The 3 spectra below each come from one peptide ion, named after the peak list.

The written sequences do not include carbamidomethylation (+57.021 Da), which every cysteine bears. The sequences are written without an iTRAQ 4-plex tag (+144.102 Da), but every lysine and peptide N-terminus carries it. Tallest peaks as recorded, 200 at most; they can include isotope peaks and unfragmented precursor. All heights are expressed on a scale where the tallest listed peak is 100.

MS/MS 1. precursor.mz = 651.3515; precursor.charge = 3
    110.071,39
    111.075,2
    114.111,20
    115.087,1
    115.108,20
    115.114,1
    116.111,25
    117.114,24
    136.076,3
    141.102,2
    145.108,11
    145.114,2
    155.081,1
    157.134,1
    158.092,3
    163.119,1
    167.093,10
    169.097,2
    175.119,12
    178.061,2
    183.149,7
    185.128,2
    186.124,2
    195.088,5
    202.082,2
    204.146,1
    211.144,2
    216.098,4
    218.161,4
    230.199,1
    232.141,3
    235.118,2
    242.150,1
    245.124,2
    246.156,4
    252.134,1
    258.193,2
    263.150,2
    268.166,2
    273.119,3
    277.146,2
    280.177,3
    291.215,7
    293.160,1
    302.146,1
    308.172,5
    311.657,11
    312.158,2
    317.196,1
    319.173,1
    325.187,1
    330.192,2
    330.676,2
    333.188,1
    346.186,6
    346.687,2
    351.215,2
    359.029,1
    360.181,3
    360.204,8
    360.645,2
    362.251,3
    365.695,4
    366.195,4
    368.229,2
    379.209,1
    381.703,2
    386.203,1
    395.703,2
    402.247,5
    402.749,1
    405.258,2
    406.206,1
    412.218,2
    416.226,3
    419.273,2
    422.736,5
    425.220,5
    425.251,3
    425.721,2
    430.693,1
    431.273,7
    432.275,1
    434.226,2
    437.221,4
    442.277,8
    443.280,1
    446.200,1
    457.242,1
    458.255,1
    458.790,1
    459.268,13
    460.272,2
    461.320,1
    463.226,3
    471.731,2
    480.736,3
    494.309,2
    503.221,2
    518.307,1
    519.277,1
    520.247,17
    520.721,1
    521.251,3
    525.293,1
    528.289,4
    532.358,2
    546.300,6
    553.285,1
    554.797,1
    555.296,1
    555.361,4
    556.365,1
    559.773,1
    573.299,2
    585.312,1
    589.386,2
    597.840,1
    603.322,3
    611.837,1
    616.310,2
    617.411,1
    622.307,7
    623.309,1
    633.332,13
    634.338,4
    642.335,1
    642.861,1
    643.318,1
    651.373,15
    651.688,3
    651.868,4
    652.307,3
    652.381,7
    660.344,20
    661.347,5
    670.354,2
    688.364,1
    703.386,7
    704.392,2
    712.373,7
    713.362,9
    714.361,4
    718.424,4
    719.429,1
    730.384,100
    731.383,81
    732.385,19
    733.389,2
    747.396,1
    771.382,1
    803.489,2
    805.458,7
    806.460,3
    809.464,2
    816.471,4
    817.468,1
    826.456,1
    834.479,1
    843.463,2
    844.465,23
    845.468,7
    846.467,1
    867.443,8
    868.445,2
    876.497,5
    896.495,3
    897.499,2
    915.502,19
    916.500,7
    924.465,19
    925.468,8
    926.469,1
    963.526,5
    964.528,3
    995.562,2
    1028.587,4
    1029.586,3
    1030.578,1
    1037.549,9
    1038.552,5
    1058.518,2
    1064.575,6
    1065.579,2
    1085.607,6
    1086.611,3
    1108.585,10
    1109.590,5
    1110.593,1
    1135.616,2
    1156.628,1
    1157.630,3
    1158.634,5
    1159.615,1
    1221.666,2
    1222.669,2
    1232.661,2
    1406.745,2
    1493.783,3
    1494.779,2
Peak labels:
110.071  imm H
111.075  imm H isotope
114.111  reporter ion
115.108  reporter ion
115.114  reporter ion
116.111  reporter ion
117.114  reporter ion
145.108  whole tag
157.134  int. AI-CO
158.092  y1-NH3
167.093  int. GH-CO
175.119  y1
183.149  int. PL-CO
185.128  int. AI
195.088  int. GH
202.082  int. SGG
211.144  int. PL
218.161  a1
235.118  int. HP
242.150  int. GAI
245.124  y2-NH3
246.156  b1
268.166  int. PLG
273.119  int. SGGA
302.146  y3-NH3
308.172  int. LGH
319.173  y3
325.187  int. PLGG
360.204  b2
365.695  y8++
366.195  y8++ isotope
379.209  int. ALGH
406.206  y4
412.218  int. PLGGS
425.220  y9-H2O++
425.721  y9-H2O++ isotope
431.273  a3
432.275  a3 isotope
434.226  y9++
446.200  y5-NH3
459.268  b3
460.272  b3 isotope
463.226  y5
503.221  y6-NH3
518.307  a4
519.277  y11++
520.247  y6
521.251  y6 isotope
528.289  b4-H2O
546.300  b4
554.797  y12++
555.296  y12++ isotope
585.312  b5-H2O
603.322  b5
611.837  b12++
616.310  y7-NH3
633.332  y7
634.338  y7 isotope
642.335  b6-H2O
643.318  b6-NH3
660.344  b6
661.347  b6 isotope
712.373  y8-H2O
730.384  y8
731.383  y8 isotope
732.385  y8 2nd isotope
733.389  y8 3rd isotope
747.396  y17++
816.471  a8
817.468  a8 isotope
826.456  b8-H2O
844.465  b8
845.468  b8 isotope
846.467  b8 2nd isotope
867.443  y9
868.445  y9 isotope
915.502  b9
916.500  b9 isotope
924.465  y10
925.468  y10 isotope
926.469  y10 2nd isotope
1028.587  b10
1029.586  b10 isotope
1037.549  y11
1038.552  y11 isotope
1085.607  b11
1086.611  b11 isotope
1108.585  y12
1109.590  y12 isotope
1110.593  y12 2nd isotope
1221.666  y13
1222.669  b12
1406.745  y16
1493.783  y17
1494.779  y17 isotope
Best match: TNVSGGAIALGHPLGGSGSR
Probability: 99%

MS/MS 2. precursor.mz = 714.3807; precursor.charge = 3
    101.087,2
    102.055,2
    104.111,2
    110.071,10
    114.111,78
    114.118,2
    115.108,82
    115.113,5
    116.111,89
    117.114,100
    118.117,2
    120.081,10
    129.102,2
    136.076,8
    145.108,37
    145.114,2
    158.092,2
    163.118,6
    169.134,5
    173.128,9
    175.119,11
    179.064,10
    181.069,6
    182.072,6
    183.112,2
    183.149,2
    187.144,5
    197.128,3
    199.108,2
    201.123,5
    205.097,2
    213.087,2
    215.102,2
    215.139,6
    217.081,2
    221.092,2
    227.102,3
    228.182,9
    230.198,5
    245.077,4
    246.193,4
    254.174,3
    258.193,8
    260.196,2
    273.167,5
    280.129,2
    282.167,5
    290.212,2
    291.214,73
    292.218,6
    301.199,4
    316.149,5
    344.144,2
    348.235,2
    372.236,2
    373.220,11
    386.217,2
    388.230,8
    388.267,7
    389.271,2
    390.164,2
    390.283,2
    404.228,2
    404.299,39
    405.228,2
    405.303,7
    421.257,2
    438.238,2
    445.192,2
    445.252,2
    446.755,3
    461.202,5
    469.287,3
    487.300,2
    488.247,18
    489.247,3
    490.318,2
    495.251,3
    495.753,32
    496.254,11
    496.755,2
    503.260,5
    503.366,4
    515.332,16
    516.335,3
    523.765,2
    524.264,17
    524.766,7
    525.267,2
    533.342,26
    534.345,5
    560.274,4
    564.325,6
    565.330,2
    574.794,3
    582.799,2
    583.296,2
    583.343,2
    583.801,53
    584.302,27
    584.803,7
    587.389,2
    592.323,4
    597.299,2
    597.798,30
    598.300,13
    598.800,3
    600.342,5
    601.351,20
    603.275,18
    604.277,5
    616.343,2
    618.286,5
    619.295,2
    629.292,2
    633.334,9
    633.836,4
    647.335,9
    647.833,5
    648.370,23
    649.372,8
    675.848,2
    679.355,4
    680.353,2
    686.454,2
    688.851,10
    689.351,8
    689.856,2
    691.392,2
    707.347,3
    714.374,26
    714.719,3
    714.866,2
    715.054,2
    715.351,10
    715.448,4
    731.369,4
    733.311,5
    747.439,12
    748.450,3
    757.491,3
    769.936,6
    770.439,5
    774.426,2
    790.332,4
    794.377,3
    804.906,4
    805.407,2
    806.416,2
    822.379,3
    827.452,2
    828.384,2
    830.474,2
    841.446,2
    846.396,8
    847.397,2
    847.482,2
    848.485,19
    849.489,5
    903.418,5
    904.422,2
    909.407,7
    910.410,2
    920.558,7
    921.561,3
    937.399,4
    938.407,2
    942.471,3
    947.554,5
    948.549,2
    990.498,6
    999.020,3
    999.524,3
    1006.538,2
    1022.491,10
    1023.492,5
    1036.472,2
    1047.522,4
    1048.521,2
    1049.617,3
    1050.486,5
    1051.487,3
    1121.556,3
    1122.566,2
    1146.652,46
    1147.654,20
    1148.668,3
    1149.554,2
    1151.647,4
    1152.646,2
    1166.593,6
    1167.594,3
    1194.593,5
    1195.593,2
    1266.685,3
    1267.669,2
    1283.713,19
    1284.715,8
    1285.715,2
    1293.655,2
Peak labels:
102.055  imm E
114.111  reporter ion
114.118  reporter ion
115.108  reporter ion
115.113  reporter ion
116.111  reporter ion
117.114  reporter ion
118.117  reporter ion isotope
120.081  imm F
145.108  whole tag
173.128  int. VT-CO
183.112  int. VT-H2O
201.123  int. VT
205.097  int. GF
215.102  int. VD
217.081  int. DE-CO
230.198  a1
245.077  int. DE
258.193  b1
291.214  y1
292.218  y1 isotope
316.149  int. TVD
344.144  int. VDE
373.220  b2
388.230  int. DK
404.299  y2
405.303  y2 isotope
438.238  b5++
445.192  int. TVDE
445.252  int. KDG
488.247  b3
489.247  b3 isotope
495.753  b6++
496.254  b6++ isotope
496.755  b6++ 2nd isotope
503.260  int. DDK
515.332  y3-H2O
516.335  y3-H2O isotope
524.264  b7++
524.766  b7++ isotope
525.267  b7++ 2nd isotope
533.342  y3
534.345  y3 isotope
592.323  int. KDGF
597.798  b8++
598.300  b8++ isotope
598.800  b8++ 2nd isotope
603.275  b4
604.277  b4 isotope
618.286  int. DDDK
619.295  int. DDDK isotope
647.335  b9++
647.833  b9++ isotope
648.370  y4
649.372  y4 isotope
688.851  b10-H2O++
689.351  b10-H2O++ isotope
689.856  b10-H2O++ 2nd isotope
747.439  y5
769.936  y11++
770.439  y11++ isotope
804.906  b12++
805.407  b12++ isotope
827.452  y12++
830.474  y6-H2O
848.485  y6
849.489  y6 isotope
942.471  y14++
947.554  y7
948.549  y7 isotope
990.498  b6
1047.522  b7
1048.521  b7 isotope
1151.647  y9
1152.646  y9 isotope
1166.593  a8
1167.594  a8 isotope
1194.593  b8
1195.593  b8 isotope
1293.655  b9
Best match: IDDDKDGFVTVDELK
Probability: 99%

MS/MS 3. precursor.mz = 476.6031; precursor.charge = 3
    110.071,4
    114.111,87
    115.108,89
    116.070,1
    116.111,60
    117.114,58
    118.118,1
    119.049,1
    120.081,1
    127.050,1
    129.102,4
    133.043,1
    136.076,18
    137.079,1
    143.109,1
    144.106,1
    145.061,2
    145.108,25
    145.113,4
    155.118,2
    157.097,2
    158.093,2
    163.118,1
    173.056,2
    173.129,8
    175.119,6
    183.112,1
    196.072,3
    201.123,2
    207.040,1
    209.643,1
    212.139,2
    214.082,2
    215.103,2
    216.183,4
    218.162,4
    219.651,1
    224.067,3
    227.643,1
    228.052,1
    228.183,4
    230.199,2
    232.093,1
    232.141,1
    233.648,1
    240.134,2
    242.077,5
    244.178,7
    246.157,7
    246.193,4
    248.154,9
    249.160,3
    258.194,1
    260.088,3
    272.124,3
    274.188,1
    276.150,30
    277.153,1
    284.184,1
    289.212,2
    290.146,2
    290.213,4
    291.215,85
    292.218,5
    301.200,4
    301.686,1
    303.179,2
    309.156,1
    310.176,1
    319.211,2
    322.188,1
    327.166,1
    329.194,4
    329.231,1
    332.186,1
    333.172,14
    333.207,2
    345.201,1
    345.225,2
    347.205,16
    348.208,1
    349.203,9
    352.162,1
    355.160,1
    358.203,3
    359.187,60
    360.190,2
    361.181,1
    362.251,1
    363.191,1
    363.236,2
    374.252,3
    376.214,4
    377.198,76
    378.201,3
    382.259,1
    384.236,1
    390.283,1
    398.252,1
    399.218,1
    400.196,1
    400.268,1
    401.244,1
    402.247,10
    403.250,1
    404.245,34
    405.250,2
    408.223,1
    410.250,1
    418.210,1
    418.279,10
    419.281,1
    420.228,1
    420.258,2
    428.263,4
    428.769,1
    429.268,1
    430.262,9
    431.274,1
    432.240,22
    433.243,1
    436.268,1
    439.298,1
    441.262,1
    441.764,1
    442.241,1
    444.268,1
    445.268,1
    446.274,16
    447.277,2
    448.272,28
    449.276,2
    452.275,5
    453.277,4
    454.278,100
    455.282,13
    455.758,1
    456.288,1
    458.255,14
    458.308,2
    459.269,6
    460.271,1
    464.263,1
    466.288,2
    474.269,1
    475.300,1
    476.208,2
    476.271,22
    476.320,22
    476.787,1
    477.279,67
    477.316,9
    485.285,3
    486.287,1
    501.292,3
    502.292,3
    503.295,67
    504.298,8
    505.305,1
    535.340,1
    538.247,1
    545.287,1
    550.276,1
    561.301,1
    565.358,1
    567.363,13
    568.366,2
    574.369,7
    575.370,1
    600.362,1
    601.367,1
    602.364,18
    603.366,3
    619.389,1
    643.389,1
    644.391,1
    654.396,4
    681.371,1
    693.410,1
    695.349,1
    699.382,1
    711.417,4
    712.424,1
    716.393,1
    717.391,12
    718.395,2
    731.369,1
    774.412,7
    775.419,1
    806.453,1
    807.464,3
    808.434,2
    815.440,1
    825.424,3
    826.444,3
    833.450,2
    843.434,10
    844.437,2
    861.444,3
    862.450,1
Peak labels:
114.111  reporter ion
115.108  reporter ion
116.111  reporter ion
117.114  reporter ion
118.118  reporter ion isotope
127.050  int. GS-H2O
129.102  int. VG-CO
136.076  imm Y
137.079  imm Y isotope
145.061  int. GS
145.108  whole tag
157.097  int. VG
173.056  int. DG
173.129  int. TV-CO
183.112  int. TV-H2O
201.123  int. TV
215.103  int. VD
218.162  a1
227.643  y2++
242.077  int. DGS-H2O
246.157  b1
249.160  int. LY-CO
260.088  int. DGS
272.124  int. GVD
274.188  y1-NH3
277.153  int. LY
284.184  y3++
291.215  y1
292.218  y1 isotope
319.211  a2
329.194  b2-H2O
347.205  b2
348.208  b2 isotope
418.279  a3
419.281  a3 isotope
428.263  b3-H2O
429.268  b3-H2O isotope
436.268  y2-H2O
446.274  b3
447.277  b3 isotope
454.278  y2
455.282  y2 isotope
456.288  y2 2nd isotope
475.300  a4
485.285  b4-H2O
486.287  b4-H2O isotope
503.295  b4
504.298  b4 isotope
505.305  b4 2nd isotope
567.363  y3
568.366  y3 isotope
574.369  a5
575.370  a5 isotope
602.364  b5
603.366  b5 isotope
654.396  y4
693.410  y5-H2O
699.382  b6-H2O
711.417  y5
712.424  y5 isotope
717.391  b6
718.395  b6 isotope
774.412  b7
775.419  b7 isotope
808.434  y6-H2O
826.444  y6
833.450  a8
843.434  b8-H2O
844.437  b8-H2O isotope
861.444  b8
862.450  b8 isotope
Best match: TTVGVDGSLYK
Probability: 99%

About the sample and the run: The sample was taken from Mus musculus. Protease used: trypsin. Instrument: Q Exactive.